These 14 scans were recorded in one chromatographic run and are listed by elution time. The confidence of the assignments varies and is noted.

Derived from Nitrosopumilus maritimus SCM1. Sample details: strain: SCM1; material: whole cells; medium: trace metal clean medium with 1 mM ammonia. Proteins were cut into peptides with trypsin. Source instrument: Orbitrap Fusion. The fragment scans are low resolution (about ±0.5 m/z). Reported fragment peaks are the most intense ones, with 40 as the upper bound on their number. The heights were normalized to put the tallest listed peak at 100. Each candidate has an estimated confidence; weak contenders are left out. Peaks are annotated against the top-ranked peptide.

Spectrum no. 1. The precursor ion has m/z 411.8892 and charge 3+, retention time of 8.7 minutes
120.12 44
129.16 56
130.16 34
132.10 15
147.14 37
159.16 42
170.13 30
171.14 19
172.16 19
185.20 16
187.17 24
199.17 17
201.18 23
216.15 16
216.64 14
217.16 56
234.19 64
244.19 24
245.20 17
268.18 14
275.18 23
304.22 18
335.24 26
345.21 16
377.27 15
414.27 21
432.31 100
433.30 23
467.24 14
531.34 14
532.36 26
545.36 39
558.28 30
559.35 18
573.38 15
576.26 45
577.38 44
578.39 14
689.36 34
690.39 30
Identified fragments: y_1 = 147.14, y_2 = 234.19, y_3 = 335.24, y_4 = 432.31, y_4(2+) = 216.64, y_5 = 545.36, b_5 = 576.26, b_6 = 689.36, b_6(2+) = 345.21, y_1-H2O = 129.16, y_2-H2O = 216.15, y_4-H2O = 414.27, y_4 13C = 433.30
Putative peptide: KGEC[+57.0215]TILPTSK
How sure: confident, 99%
Monoisotopic mass: 1232.6435 Da
Precursor error: +1.9 ppm
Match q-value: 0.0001
Taxon: Nitrosopumilus maritimus

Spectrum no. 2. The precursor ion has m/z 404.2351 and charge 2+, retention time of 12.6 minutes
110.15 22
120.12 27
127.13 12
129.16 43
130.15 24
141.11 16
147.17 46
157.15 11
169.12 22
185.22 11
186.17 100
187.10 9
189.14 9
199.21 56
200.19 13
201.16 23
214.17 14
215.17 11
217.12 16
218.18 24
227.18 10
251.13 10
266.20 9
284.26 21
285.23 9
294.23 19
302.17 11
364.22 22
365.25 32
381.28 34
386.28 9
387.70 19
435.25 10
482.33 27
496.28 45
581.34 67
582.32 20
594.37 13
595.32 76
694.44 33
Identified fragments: y_1 = 147.17, y_2 = 218.18, y_3 = 365.25, y_5 = 581.34, y_6 = 694.44, b_2 = 227.18, y_1-H2O = 129.16, y_2-NH3 = 201.16, a_2 = 199.21, F immonium = 120.12, y_5 13C = 582.32
Putative peptide: IISEFAK
How sure: probable, 90%
Lower-ranked matches: LLFDTAK (unlikely, 10%)
Another sequence also explains some of the peaks.
Monoisotopic mass: 806.4538 Da
Precursor error: +2.3 ppm
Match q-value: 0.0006
Taxon: Nitrosopumilus maritimus

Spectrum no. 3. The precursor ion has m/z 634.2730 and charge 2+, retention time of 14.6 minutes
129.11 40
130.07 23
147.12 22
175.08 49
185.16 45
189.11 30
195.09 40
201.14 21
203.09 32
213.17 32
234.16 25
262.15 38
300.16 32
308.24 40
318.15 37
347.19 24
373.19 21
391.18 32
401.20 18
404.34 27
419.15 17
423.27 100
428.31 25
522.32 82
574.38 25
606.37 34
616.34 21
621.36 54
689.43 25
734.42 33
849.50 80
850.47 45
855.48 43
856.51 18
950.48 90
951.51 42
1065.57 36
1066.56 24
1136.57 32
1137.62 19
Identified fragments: y_1 = 147.12, y_2 = 262.15, y_3 = 391.18, y_4 = 522.32, y_5 = 621.36, y_6 = 734.42, y_7 = 849.50, y_8 = 950.48, y_9 = 1065.57, b_2 = 203.09, b_3 = 318.15, b_4 = 419.15, y_1-H2O = 129.11, y_3-H2O = 373.19, b_2-H2O = 185.16, b_3-H2O = 300.16, b_4-H2O = 401.20, a_2 = 175.08, y_7 13C = 850.47, y_8 13C = 951.51, y_9 13C = 1066.56
Putative peptide: DSDTDLVMEDK
How sure: confident, 99%
Monoisotopic mass: 1266.5286 Da
Precursor error: +2.3 ppm
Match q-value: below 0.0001
Taxon: Nitrosopumilus maritimus

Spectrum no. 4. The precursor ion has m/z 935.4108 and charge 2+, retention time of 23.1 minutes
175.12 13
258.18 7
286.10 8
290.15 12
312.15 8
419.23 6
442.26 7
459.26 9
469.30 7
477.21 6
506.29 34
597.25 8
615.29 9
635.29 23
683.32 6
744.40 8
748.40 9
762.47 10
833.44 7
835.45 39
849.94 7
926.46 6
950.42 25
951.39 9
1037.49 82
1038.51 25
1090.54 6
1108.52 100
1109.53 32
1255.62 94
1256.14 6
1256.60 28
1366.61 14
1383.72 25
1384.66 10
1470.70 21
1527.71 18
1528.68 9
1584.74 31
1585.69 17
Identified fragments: y_1 = 175.12, y_2 = 290.15, y_3 = 419.23, y_4 = 506.29, y_5 = 635.29, y_6 = 748.40, y_7 = 835.45, y_8 = 950.42, y_9 = 1037.49, y_10 = 1108.52, y_11 = 1255.62, y_12 = 1383.72, y_13 = 1470.70, y_14 = 1527.71, y_15 = 1584.74, b_3 = 286.10, b_7 = 615.29, b_8 = 762.47, b_9 = 833.44, y_10-H2O = 1090.54, y_12-NH3 = 1366.61, y_12-H2O(2+) = 683.32, b_6-H2O = 469.30, b_7-H2O = 597.25, b_8-H2O = 744.40, a_3 = 258.18, a_6 = 459.26, parent-H2O(2+) = 926.46, y_8 13C = 951.39, y_9 13C = 1038.51, y_10 13C = 1109.53, y_12 13C = 1384.66, y_14 13C = 1528.68, y_15 13C = 1585.69
Putative peptide: DGIGGSQFASDSLESEDR
How sure: confident, 99%
Monoisotopic mass: 1868.8024 Da
Precursor error: +2.5 ppm
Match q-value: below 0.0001
Taxon: Nitrosopumilus maritimus

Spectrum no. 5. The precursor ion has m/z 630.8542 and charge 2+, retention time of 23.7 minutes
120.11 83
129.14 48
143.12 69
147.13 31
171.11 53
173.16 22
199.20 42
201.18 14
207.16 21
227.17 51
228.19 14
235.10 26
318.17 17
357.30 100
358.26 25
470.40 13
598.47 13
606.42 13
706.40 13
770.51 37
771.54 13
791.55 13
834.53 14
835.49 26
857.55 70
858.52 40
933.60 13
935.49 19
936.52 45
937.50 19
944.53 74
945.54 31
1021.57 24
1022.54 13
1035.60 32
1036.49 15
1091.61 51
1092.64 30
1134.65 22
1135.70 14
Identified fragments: y_1 = 147.13, y_3 = 318.17, y_7 = 706.40, y_9 = 834.53, y_10 = 935.49, b_2 = 227.17, y_1-H2O = 129.14, a_2 = 199.20
Putative peptide: ILVTGASGMLGNK
How sure: probable, 90%
Monoisotopic mass: 1259.6908 Da
Precursor error: +2.4 ppm
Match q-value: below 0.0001
Taxon: Nitrosopumilus maritimus

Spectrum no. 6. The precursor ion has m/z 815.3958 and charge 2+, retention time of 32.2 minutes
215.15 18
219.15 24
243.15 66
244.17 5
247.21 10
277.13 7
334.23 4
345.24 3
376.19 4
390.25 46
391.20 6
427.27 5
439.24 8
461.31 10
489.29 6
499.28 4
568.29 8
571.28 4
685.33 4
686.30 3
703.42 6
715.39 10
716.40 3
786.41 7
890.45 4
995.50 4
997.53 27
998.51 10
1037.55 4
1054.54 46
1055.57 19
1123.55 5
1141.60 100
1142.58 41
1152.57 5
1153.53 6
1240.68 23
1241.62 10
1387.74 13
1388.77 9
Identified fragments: y_3 = 439.24, y_4 = 568.29, y_5 = 715.39, y_6 = 786.41, y_8 = 997.53, y_8(2+) = 499.28, y_9 = 1054.54, y_10 = 1141.60, y_10(2+) = 571.28, y_11 = 1240.68, y_12 = 1387.74, b_2 = 243.15, b_3 = 390.25, b_4 = 489.29, y_9-NH3 = 1037.55, y_10-H2O = 1123.55, y_12-H2O(2+) = 685.33, a_2 = 215.15, a_4 = 461.31, b_3 13C = 391.20, y_5 13C = 716.40, y_8 13C = 998.51, y_9 13C = 1055.57, y_10 13C = 1142.58, y_11 13C = 1241.62, y_12 13C = 1388.77
Putative peptide: LEFVSGPNAFEYEK
How sure: confident, 99%
Monoisotopic mass: 1628.7722 Da
Precursor error: +2.9 ppm
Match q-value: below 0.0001
Taxon: Nitrosopumilus maritimus

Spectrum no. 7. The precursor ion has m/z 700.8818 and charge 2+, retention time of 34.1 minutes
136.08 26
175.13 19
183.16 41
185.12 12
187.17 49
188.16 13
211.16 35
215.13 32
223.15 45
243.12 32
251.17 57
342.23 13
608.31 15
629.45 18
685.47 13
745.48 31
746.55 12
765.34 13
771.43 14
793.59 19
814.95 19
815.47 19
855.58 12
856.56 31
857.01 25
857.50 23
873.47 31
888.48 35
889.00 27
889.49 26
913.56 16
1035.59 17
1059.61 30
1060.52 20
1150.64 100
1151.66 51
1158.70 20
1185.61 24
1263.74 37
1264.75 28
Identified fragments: y_1 = 175.13, y_6 = 793.59, y_8 = 1035.59, y_9 = 1150.64, y_10 = 1263.74, b_2 = 251.17, b_5 = 608.31, a_2 = 223.15, Y immonium = 136.08, y_9 13C = 1151.66, y_10 13C = 1264.75
Putative peptide: HLDEILQTIYR
How sure: probable, 90%
Monoisotopic mass: 1399.7460 Da
Precursor error: +2.2 ppm
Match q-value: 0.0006
Taxon: Nitrosopumilus maritimus

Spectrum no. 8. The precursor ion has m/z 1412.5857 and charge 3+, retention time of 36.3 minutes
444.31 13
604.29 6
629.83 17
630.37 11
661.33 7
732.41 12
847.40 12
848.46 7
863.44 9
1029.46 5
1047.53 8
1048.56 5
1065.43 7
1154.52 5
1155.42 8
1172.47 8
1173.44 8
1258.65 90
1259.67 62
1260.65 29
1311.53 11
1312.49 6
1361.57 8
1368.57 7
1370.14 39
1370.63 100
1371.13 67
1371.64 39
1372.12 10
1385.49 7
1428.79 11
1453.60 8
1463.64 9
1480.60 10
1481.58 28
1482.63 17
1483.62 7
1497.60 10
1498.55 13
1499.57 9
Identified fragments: y_4 = 444.31, y_5 = 604.29, y_6 = 732.41, y_7 = 847.40, y_9 = 1047.53, y_11 = 1258.65, y_11(2+) = 629.83, y_13 = 1428.79, y_25(2+) = 1370.14, b_10 = 1172.47, b_13 = 1497.60, y_9-H2O = 1029.46, b_10-H2O = 1154.52, b_10-NH3 = 1155.42, y_25-NH3(2+) or y_25-H2O(2+) = 1361.57, b_13-NH3 or b_27-H2O(2+) = 1480.60, y_7 13C = 848.46, y_9 13C = 1048.56, y_11 13C = 1259.67
Putative peptide: YNGFQDDDGC[+57.0215]PDIPPYTSDSDSDMDGIPNSIDQC[+57.0215]PTVK
How sure: probable, 90%
Monoisotopic mass: 4234.7202 Da
Precursor error: +3.6 ppm
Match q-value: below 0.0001
Taxon: Nitrosopumilus maritimus

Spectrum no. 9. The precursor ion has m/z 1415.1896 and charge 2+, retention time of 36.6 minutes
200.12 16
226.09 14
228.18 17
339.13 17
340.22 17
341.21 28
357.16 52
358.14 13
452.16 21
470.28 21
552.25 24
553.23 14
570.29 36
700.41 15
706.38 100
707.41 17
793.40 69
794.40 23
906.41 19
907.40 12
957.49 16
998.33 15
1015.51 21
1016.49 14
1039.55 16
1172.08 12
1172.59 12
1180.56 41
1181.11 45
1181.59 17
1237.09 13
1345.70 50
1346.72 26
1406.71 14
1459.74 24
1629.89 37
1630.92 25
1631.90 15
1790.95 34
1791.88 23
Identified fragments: y_6 = 706.38, y_7 = 793.40, y_8 = 906.41, y_12 = 1345.70, y_13 = 1459.74, y_16 = 1790.95, y_21(2+) = 1180.56, y_22(2+) = 1237.09, b_2 = 228.18, b_3 = 357.16, b_4 = 470.28, b_9 = 1039.55, b_3-H2O = 339.13, b_4-H2O = 452.16, a_2 = 200.12, b_3 13C = 358.14, y_6 13C = 707.41, y_7 13C = 794.40, y_8 13C = 907.40, y_12 13C = 1346.72, y_16 13C = 1791.88
Putative peptide: QVEIPQDQTPAYNPENVLSPEFEGK
How sure: probable, 90%
Monoisotopic mass: 2828.3505 Da
Precursor error: +5.0 ppm
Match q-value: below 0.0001
Taxon: Nitrosopumilus maritimus

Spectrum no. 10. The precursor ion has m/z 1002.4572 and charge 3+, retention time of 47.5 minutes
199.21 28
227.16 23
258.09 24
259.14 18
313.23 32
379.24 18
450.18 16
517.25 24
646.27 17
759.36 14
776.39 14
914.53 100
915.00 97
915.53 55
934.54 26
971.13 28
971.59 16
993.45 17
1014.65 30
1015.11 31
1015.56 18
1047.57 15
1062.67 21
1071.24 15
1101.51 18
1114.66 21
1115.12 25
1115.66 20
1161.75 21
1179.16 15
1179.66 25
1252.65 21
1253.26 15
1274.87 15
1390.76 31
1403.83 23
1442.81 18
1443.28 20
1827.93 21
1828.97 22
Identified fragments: y_26(2+) = 1403.83, b_3 = 313.23, b_8 = 776.39, b_10 = 993.45, y_2-H2O = 258.09, y_6-NH3 = 646.27, b_8-NH3 = 759.36
Putative peptide: QAITAAGYGC[+57.0215]MAAIDVDKYLTESADNQE
How sure: possible, 60%

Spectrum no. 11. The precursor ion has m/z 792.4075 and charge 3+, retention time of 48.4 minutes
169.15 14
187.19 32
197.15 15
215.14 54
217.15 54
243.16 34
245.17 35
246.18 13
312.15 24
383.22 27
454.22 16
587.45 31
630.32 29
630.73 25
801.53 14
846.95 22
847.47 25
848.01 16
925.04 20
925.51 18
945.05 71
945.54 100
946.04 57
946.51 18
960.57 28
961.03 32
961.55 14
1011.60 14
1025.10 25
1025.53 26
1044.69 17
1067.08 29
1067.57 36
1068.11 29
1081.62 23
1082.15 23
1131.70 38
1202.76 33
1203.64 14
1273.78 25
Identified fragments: y_5 = 587.45, y_14(2+) = 846.95, y_16(2+) = 945.05, y_16(3+) = 630.73, y_18(2+) = 1067.08, y_19(2+) = 1131.70, b_2 = 243.16, a_2 = 215.14, a_3 = 312.15
Putative peptide: LEPFPVWDGKDFEEVPIMVK
How sure: probable, 90%
Monoisotopic mass: 2374.1919 Da
Precursor error: +3.7 ppm
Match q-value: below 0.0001
Taxon: Nitrosopumilus maritimus

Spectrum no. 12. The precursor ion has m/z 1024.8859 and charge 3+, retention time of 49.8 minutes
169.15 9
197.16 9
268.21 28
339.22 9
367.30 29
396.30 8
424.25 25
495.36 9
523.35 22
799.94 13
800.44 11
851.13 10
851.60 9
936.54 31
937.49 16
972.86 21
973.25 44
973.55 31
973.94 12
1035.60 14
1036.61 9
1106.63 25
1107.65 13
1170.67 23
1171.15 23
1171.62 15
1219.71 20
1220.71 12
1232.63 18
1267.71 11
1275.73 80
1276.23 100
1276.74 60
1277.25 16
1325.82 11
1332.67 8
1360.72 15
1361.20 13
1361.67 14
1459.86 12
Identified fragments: y_8 = 936.54, y_9 = 1035.60, y_10 = 1106.63, y_11 = 1219.71, y_23(2+) = 1170.67, y_25(2+) = 1275.73, y_25(3+) = 851.13, y_27(2+) = 1360.72, y_29(3+) = 973.25, b_5 = 424.25, b_6 = 523.35, a_5 = 396.30, a_6 = 495.36, y_8 13C = 937.49, y_9 13C = 1036.61, y_10 13C = 1107.65, y_11 13C = 1220.71
Putative peptide: GVPVAVPLPHVSGSDVAGDVIAVGEDVKNFK
How sure: probable, 90%
Monoisotopic mass: 3071.6291 Da
Precursor error: +2.2 ppm
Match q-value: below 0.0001
Taxon: Nitrosopumilus maritimus

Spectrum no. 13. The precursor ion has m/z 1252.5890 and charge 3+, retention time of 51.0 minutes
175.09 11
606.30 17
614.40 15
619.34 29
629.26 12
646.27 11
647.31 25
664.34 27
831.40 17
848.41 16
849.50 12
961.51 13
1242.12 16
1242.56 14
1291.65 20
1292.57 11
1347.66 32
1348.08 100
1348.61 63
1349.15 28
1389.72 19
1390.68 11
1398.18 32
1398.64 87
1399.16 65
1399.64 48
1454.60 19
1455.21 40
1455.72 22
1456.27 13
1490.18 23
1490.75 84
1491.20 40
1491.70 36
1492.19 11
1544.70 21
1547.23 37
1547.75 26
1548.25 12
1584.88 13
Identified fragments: y_1 = 175.09, y_11 = 1291.65, y_24(2+) = 1348.08, y_25(2+) = 1398.18, y_26(2+) = 1454.60, y_27(2+) = 1490.18, y_28(2+) = 1547.23, b_6 = 664.34, b_8 = 848.41, b_9 = 961.51, b_30(2+) = 1584.88, b_6-NH3 = 647.31, b_8-NH3 = 831.40, b_6-H2O or y_11(2+) = 646.27, y_11 13C = 1292.57
Putative peptide: IGSENYIAITPDASSNVFSFVHDGLSESETYSYR
How sure: possible, 60%

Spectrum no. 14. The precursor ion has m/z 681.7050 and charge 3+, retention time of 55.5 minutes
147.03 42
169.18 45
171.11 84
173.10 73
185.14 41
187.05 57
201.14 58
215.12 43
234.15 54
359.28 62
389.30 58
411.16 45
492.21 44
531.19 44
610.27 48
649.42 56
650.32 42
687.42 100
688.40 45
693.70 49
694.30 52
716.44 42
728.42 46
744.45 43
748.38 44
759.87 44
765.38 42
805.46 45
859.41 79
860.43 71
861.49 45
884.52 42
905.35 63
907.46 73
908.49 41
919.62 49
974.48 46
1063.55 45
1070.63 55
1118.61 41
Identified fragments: y_1 = 147.03, y_7 = 744.45, y_8 = 907.46, y_9 = 1070.63, y_11(2+) = 649.42, b_3 = 389.30, y_8 13C = 908.49
Putative peptide: FIQLPFNLYYDQALLGK
How sure: probable, 90%
Monoisotopic mass: 2042.0877 Da
Precursor error: +2.7 ppm
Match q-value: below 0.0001
Taxon: Nitrosopumilus maritimus